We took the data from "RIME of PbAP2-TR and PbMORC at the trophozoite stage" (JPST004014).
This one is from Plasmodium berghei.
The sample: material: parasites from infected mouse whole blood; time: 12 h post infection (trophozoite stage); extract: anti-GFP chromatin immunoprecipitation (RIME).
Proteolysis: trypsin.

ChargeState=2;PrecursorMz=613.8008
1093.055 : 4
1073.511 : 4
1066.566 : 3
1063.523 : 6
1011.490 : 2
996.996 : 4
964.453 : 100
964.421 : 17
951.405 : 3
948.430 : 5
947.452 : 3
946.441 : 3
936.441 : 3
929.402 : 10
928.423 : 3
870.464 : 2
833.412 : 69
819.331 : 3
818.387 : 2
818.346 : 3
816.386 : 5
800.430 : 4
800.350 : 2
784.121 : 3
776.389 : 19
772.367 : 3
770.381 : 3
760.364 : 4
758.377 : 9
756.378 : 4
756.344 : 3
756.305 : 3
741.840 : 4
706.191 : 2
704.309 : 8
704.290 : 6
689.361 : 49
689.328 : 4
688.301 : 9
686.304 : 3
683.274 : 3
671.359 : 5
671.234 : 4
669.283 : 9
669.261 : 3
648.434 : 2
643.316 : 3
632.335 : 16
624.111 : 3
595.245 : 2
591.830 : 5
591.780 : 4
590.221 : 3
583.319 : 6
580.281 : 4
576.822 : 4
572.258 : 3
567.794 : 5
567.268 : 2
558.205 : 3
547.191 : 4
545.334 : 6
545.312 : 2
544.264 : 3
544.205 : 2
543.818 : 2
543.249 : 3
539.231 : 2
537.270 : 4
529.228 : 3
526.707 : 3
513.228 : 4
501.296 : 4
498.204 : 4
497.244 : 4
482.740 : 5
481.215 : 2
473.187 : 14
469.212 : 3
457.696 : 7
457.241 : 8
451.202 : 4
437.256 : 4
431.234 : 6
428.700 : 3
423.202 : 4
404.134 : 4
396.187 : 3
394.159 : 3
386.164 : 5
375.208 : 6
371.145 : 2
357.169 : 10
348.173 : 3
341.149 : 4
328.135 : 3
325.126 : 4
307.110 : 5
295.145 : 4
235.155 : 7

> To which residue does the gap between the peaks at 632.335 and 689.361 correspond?
Observed 57.026, residue mass 57.021, matched to glycine (G).

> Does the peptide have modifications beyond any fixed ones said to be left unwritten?
No reportable modification.

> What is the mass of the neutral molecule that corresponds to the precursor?
Neutral mass: 1225.587 Da; formula: (m/z − 1.00728) × 2.

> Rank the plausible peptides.
YVMGSGSAVNNK, 0.99

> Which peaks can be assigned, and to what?
* 451.20 = b_4
* 457.24 = y_4-NH3
* 632.34 = y_6
* 689.36 = y_7
* 758.38 = y_8-H2O
* 776.39 = y_8
* 816.39 = y_9-NH3
* 833.41 = y_9
* 946.44 = y_10-H2O
* 947.45 = y_10-H2O isotope
* 948.43 = b_10-H2O
* 964.45 = y_10
* 1063.52 = y_11

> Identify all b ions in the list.
b4.

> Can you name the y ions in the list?
y6, y7, y8, y9, y10 and y11.

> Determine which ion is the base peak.
The signal at m/z 964.453 corresponds to y_10, namely the last 10 residues (MGSGSAVNNK), charge 1+.